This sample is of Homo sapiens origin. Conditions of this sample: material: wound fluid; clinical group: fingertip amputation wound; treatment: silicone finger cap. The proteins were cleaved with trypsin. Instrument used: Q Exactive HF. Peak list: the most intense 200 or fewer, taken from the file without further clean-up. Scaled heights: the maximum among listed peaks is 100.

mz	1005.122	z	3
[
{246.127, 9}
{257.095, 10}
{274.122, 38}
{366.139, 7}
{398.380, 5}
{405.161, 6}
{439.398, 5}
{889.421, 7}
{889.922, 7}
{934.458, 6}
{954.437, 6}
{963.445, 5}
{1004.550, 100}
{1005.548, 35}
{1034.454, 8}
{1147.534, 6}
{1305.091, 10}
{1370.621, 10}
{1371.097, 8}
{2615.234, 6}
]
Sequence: LC[Carbamidomethyl]MGSGLNLC[Carbamidomethyl]EPNNK[Trimethyl]EGYYGYTGAFR
How sure: very weak, 30%
Not ruled out: something else - moderate, 70%
Observed mass: 3012.344 Da
Assigned peaks: a2 246.127 | b2 274.122 | b3 405.161 | y8 934.458 | y16 2+ 954.437 | y17 2+ 1034.454 | y23 2+ 1305.091 | y24 2+ 1370.621